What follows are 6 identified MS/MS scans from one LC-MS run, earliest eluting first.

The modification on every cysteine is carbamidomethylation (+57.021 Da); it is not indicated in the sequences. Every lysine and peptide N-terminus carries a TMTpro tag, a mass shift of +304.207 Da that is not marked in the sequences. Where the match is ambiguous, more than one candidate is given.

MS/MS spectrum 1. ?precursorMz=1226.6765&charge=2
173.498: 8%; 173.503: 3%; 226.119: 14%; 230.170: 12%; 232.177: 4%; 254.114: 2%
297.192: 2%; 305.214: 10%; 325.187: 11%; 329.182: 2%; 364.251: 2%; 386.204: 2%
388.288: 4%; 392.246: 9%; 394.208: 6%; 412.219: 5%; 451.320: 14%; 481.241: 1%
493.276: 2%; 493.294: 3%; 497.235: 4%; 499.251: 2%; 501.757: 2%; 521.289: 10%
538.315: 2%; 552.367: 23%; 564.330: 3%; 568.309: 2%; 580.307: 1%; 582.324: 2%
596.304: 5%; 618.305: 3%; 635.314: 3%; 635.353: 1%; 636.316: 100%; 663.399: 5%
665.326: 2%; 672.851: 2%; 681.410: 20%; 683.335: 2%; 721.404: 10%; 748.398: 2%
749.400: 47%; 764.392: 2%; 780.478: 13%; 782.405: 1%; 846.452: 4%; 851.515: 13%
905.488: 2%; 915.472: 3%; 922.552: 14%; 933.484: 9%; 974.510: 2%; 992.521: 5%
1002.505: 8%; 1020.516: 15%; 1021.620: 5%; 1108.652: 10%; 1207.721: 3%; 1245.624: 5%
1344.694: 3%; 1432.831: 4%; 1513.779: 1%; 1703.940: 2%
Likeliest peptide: SEDLPSSPQVSVAAVETK, 0.99
What each peak is:
173.498: 8% unknown; 173.503: 3% unknown; 226.119: 14% internal PQ; 230.170: 12% unknown; 232.177: 4% unknown; 254.114: 2% unknown
297.192: 2% unknown; 305.214: 10% whole tag; 325.187: 11% internal PQV; 329.182: 2% internal SVAA; 364.251: 2% a(1); 386.204: 2% unknown
388.288: 4% unknown; 392.246: 9% b(1); 394.208: 6% unknown; 412.219: 5% internal SPQV; 451.320: 14% y(1); 481.241: 1% unknown
493.276: 2% unknown; 493.294: 3% a(2); 497.235: 4% internal PSSPQ; 499.251: 2% unknown; 501.757: 2% unknown; 521.289: 10% b(2)
538.315: 2% unknown; 552.367: 23% y(2); 564.330: 3% unknown; 568.309: 2% unknown; 580.307: 1% unknown; 582.324: 2% internal PQVSVA
596.304: 5% internal PSSPQV; 618.305: 3% b(3)-H2O; 635.314: 3% unknown; 635.353: 1% unknown; 636.316: 100% b(3); 663.399: 5% y(3)-H2O
665.326: 2% unknown; 672.851: 2% unknown; 681.410: 20% y(3); 683.335: 2% unknown; 721.404: 10% a(4); 748.398: 2% unknown
749.400: 47% b(4); 764.392: 2% unknown; 780.478: 13% y(4); 782.405: 1% unknown; 846.452: 4% b(5); 851.515: 13% y(5)
905.488: 2% a(6); 915.472: 3% b(6)-H2O; 922.552: 14% y(6); 933.484: 9% b(6); 974.510: 2% unknown; 992.521: 5% a(7)
1002.505: 8% b(7)-H2O; 1020.516: 15% b(7); 1021.620: 5% y(7); 1108.652: 10% y(8); 1207.721: 3% y(9); 1245.624: 5% b(9)
1344.694: 3% b(10); 1432.831: 4% y(11); 1513.779: 1% b(12)-NH3; 1703.940: 2% y(14)

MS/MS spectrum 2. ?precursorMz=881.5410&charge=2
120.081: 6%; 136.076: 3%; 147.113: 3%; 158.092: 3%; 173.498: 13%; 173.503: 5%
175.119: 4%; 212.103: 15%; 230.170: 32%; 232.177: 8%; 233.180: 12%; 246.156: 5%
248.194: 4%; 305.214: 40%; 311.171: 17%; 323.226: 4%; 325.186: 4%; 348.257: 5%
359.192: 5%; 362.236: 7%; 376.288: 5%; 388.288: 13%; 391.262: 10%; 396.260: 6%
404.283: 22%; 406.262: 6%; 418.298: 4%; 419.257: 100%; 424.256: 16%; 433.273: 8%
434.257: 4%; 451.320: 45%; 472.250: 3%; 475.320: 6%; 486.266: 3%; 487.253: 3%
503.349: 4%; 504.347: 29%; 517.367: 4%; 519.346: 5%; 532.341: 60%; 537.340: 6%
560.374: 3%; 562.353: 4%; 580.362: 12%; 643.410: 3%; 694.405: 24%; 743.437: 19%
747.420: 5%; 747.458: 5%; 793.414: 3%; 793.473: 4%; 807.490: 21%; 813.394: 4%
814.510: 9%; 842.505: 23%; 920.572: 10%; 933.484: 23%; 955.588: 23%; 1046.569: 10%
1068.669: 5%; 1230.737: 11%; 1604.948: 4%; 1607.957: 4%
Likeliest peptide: NLPNVIINEK, 0.99
What each peak is:
120.081: 6% unknown; 136.076: 3% unknown; 147.113: 3% unknown; 158.092: 3% unknown; 173.498: 13% unknown; 173.503: 5% unknown
175.119: 4% unknown; 212.103: 15% internal PN; 230.170: 32% unknown; 232.177: 8% unknown; 233.180: 12% unknown; 246.156: 5% unknown
248.194: 4% unknown; 305.214: 40% whole tag; 311.171: 17% internal PNV; 323.226: 4% unknown; 325.186: 4% internal LPN; 348.257: 5% unknown
359.192: 5% unknown; 362.236: 7% unknown; 376.288: 5% unknown; 388.288: 13% unknown; 391.262: 10% a(1); 396.260: 6% unknown
404.283: 22% unknown; 406.262: 6% unknown; 418.298: 4% unknown; 419.257: 100% b(1); 424.256: 16% internal LPNV; 433.273: 8% unknown
434.257: 4% unknown; 451.320: 45% y(1); 472.250: 3% unknown; 475.320: 6% unknown; 486.266: 3% unknown; 487.253: 3% unknown
503.349: 4% unknown; 504.347: 29% a(2); 517.367: 4% unknown; 519.346: 5% unknown; 532.341: 60% b(2); 537.340: 6% internal PNVII
560.374: 3% unknown; 562.353: 4% y(2)-H2O; 580.362: 12% y(2); 643.410: 3% unknown; 694.405: 24% y(3); 743.437: 19% b(4)
747.420: 5% unknown; 747.458: 5% unknown; 793.414: 3% unknown; 793.473: 4% unknown; 807.490: 21% y(4); 813.394: 4% unknown
814.510: 9% a(5); 842.505: 23% b(5); 920.572: 10% y(5); 933.484: 23% unknown; 955.588: 23% b(6); 1046.569: 10% unknown
1068.669: 5% b(7); 1230.737: 11% y(8); 1604.948: 4% unknown; 1607.957: 4% unknown

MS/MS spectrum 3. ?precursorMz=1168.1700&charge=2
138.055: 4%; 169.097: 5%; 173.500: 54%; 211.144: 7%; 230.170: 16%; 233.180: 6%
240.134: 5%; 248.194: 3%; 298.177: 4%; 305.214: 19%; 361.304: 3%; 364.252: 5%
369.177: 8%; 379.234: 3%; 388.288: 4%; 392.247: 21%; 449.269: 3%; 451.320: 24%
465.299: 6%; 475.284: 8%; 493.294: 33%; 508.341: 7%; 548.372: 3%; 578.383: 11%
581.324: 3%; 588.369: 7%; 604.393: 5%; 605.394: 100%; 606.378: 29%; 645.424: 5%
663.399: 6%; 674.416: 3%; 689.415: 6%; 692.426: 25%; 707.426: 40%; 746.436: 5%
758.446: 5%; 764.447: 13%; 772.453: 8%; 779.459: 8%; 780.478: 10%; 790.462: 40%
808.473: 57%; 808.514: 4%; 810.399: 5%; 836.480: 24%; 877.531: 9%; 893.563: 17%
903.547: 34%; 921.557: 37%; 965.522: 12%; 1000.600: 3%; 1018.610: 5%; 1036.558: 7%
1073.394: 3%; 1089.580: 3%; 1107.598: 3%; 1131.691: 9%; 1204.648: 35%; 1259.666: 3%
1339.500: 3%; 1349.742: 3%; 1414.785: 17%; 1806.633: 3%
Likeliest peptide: STLTTLPLPAAEGSSPGK, 0.99
What each peak is:
138.055: 4% unknown; 169.097: 5% internal PA; 173.500: 54% unknown; 211.144: 7% internal LP; 230.170: 16% unknown; 233.180: 6% unknown
240.134: 5% internal PAA; 248.194: 3% unknown; 298.177: 4% unknown; 305.214: 19% whole tag; 361.304: 3% unknown; 364.252: 5% a(1)
369.177: 8% internal PAAE; 379.234: 3% internal PLPA; 388.288: 4% unknown; 392.247: 21% b(1); 449.269: 3% unknown; 451.320: 24% y(1)
465.299: 6% a(2); 475.284: 8% b(2)-H2O; 493.294: 33% b(2); 508.341: 7% y(2); 548.372: 3% unknown; 578.383: 11% a(3)
581.324: 3% unknown; 588.369: 7% b(3)-H2O; 604.393: 5% unknown; 605.394: 100% y(3); 606.378: 29% b(3); 645.424: 5% unknown
663.399: 6% unknown; 674.416: 3% y(4)-H2O; 689.415: 6% b(4)-H2O; 692.426: 25% y(4); 707.426: 40% b(4); 746.436: 5% unknown
758.446: 5% unknown; 764.447: 13% unknown; 772.453: 8% unknown; 779.459: 8% y(5); 780.478: 10% a(5); 790.462: 40% b(5)-H2O
808.473: 57% b(5); 808.514: 4% unknown; 810.399: 5% unknown; 836.480: 24% y(6); 877.531: 9% unknown; 893.563: 17% a(6)
903.547: 34% b(6)-H2O; 921.557: 37% b(6); 965.522: 12% y(7); 1000.600: 3% b(7)-H2O; 1018.610: 5% b(7); 1036.558: 7% y(8)
1073.394: 3% unknown; 1089.580: 3% y(9)-H2O; 1107.598: 3% y(9); 1131.691: 9% b(8); 1204.648: 35% y(10); 1259.666: 3% unknown
1339.500: 3% unknown; 1349.742: 3% unknown; 1414.785: 17% y(12); 1806.633: 3% unknown

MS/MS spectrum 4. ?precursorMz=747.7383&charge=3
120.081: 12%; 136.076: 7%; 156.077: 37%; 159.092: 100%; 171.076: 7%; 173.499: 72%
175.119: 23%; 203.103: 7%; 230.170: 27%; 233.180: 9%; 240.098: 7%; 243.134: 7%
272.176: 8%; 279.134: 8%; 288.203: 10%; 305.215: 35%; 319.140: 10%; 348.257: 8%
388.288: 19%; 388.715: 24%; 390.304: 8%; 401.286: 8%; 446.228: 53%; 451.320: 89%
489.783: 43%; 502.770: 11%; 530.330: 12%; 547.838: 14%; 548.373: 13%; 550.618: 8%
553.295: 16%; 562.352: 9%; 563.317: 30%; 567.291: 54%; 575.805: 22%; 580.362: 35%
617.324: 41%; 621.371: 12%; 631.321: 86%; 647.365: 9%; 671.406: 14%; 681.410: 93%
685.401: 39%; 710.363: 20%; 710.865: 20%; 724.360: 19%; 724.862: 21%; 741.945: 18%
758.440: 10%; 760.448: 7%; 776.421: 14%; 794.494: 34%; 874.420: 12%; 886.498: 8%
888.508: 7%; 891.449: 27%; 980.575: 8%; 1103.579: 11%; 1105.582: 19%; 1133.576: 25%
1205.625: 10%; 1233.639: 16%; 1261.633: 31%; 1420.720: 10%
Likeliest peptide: READDLEQWITEK, 0.99
What each peak is:
120.081: 12% unknown; 136.076: 7% unknown; 156.077: 37% unknown; 159.092: 100% immonium W; 171.076: 7% unknown; 173.499: 72% unknown
175.119: 23% unknown; 203.103: 7% unknown; 230.170: 27% unknown; 233.180: 9% unknown; 240.098: 7% unknown; 243.134: 7% internal LE
272.176: 8% unknown; 279.134: 8% unknown; 288.203: 10% unknown; 305.215: 35% whole tag; 319.140: 10% unknown; 348.257: 8% unknown
388.288: 19% unknown; 388.715: 24% b(4)(2+); 390.304: 8% unknown; 401.286: 8% unknown; 446.228: 53% b(5)(2+); 451.320: 89% y(1)
489.783: 43% unknown; 502.770: 11% b(6)(2+); 530.330: 12% unknown; 547.838: 14% unknown; 548.373: 13% unknown; 550.618: 8% unknown
553.295: 16% unknown; 562.352: 9% y(2)-H2O; 563.317: 30% unknown; 567.291: 54% b(7)(2+); 575.805: 22% unknown; 580.362: 35% y(2)
617.324: 41% unknown; 621.371: 12% unknown; 631.321: 86% b(8)(2+); 647.365: 9% unknown; 671.406: 14% unknown; 681.410: 93% y(3)
685.401: 39% unknown; 710.363: 20% unknown; 710.865: 20% unknown; 724.360: 19% b(9)(2+); 724.862: 21% b(9)(2+) 13C; 741.945: 18% unknown
758.440: 10% unknown; 760.448: 7% unknown; 776.421: 14% b(4); 794.494: 34% y(4); 874.420: 12% b(5)-NH3; 886.498: 8% unknown
888.508: 7% unknown; 891.449: 27% b(5); 980.575: 8% y(5); 1103.579: 11% unknown; 1105.582: 19% a(7); 1133.576: 25% b(7)
1205.625: 10% unknown; 1233.639: 16% a(8); 1261.633: 31% b(8); 1420.720: 10% unknown

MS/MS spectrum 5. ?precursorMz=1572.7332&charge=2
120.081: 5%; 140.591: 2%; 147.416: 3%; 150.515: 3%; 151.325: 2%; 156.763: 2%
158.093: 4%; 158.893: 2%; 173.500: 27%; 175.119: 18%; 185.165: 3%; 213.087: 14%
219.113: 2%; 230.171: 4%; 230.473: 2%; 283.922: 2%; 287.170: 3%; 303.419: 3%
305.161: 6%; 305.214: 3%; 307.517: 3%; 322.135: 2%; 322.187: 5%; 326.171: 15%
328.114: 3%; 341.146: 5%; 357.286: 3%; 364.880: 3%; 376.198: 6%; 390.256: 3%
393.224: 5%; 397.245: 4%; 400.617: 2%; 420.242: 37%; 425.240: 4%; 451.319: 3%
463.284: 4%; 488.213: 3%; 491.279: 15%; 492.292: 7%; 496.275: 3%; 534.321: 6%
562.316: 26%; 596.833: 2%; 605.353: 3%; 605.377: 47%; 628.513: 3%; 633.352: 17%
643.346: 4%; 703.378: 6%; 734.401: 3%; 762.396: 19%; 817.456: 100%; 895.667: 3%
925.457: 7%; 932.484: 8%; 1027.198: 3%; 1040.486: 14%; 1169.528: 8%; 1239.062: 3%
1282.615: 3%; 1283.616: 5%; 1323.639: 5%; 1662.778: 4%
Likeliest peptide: DAAAEYDELAEPQDFQDDPDIVAFR, 0.99
What each peak is:
120.081: 5% immonium F; 140.591: 2% unknown; 147.416: 3% unknown; 150.515: 3% unknown; 151.325: 2% unknown; 156.763: 2% unknown
158.093: 4% y(1)-NH3; 158.893: 2% unknown; 173.500: 27% unknown; 175.119: 18% y(1); 185.165: 3% unknown; 213.087: 14% internal DP
219.113: 2% internal AF; 230.171: 4% unknown; 230.473: 2% unknown; 283.922: 2% unknown; 287.170: 3% unknown; 303.419: 3% unknown
305.161: 6% y(2)-NH3; 305.214: 3% whole tag; 307.517: 3% unknown; 322.135: 2% unknown; 322.187: 5% y(2); 326.171: 15% internal PDI
328.114: 3% internal DDP; 341.146: 5% internal PQD; 357.286: 3% unknown; 364.880: 3% unknown; 376.198: 6% y(3)-NH3; 390.256: 3% unknown
393.224: 5% y(3); 397.245: 4% unknown; 400.617: 2% unknown; 420.242: 37% b(1); 425.240: 4% internal PDIV; 451.319: 3% unknown
463.284: 4% a(2); 488.213: 3% internal PQDF; 491.279: 15% b(2); 492.292: 7% y(4); 496.275: 3% internal PDIVA; 534.321: 6% a(3)
562.316: 26% b(3); 596.833: 2% unknown; 605.353: 3% unknown; 605.377: 47% y(5); 628.513: 3% unknown; 633.352: 17% b(4)
643.346: 4% internal PDIVAF; 703.378: 6% y(6)-NH3; 734.401: 3% a(5); 762.396: 19% b(5); 817.456: 100% y(7); 895.667: 3% unknown
925.457: 7% b(6); 932.484: 8% y(8); 1027.198: 3% unknown; 1040.486: 14% b(7); 1169.528: 8% b(8); 1239.062: 3% unknown
1282.615: 3% b(9); 1283.616: 5% unknown; 1323.639: 5% unknown; 1662.778: 4% y(14)

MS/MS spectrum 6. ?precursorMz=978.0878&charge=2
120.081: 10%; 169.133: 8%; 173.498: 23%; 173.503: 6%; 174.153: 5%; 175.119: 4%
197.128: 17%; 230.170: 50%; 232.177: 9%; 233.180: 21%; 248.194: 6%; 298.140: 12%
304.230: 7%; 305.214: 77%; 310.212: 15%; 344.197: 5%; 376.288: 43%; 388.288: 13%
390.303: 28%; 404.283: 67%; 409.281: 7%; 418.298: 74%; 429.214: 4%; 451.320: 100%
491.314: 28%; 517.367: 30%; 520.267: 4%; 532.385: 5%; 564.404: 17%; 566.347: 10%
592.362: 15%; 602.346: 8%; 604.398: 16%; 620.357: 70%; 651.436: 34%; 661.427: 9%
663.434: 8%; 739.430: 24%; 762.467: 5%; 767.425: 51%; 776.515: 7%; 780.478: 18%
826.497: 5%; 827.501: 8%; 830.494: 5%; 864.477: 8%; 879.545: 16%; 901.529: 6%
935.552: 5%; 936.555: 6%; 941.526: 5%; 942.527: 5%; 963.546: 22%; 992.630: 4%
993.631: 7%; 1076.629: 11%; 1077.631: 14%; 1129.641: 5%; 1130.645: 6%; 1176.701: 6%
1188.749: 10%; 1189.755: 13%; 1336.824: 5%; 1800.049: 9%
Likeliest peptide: VSEFPVIVESLK, 0.99
What each peak is:
120.081: 10% immonium F; 169.133: 8% internal PV-CO; 173.498: 23% unknown; 173.503: 6% unknown; 174.153: 5% unknown; 175.119: 4% unknown
197.128: 17% internal PV; 230.170: 50% unknown; 232.177: 9% unknown; 233.180: 21% unknown; 248.194: 6% unknown; 298.140: 12% unknown
304.230: 7% unknown; 305.214: 77% whole tag; 310.212: 15% internal PVI; 344.197: 5% internal FPV; 376.288: 43% a(1); 388.288: 13% unknown
390.303: 28% unknown; 404.283: 67% b(1); 409.281: 7% internal PVIV; 418.298: 74% unknown; 429.214: 4% unknown; 451.320: 100% y(1)
491.314: 28% b(2); 517.367: 30% unknown; 520.267: 4% unknown; 532.385: 5% unknown; 564.404: 17% y(2); 566.347: 10% unknown
592.362: 15% a(3); 602.346: 8% b(3)-H2O; 604.398: 16% unknown; 620.357: 70% b(3); 651.436: 34% y(3); 661.427: 9% unknown
663.434: 8% unknown; 739.430: 24% a(4); 762.467: 5% y(4)-H2O; 767.425: 51% b(4); 776.515: 7% unknown; 780.478: 18% y(4)
826.497: 5% unknown; 827.501: 8% unknown; 830.494: 5% unknown; 864.477: 8% b(5); 879.545: 16% y(5); 901.529: 6% unknown
935.552: 5% a(6); 936.555: 6% unknown; 941.526: 5% unknown; 942.527: 5% unknown; 963.546: 22% b(6); 992.630: 4% y(6)
993.631: 7% unknown; 1076.629: 11% b(7); 1077.631: 14% b(7) 13C; 1129.641: 5% unknown; 1130.645: 6% unknown; 1176.701: 6% unknown
1188.749: 10% y(8); 1189.755: 13% y(8) 13C; 1336.824: 5% unknown; 1800.049: 9% unknown

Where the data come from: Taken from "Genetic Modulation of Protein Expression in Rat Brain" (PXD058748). Source organism: Rattus norvegicus. Experimental condition: material: whole brain. Peptides were produced with trypsin as the protease. The instrument in this experiment was Orbitrap Fusion; ions were fragmented by HCD.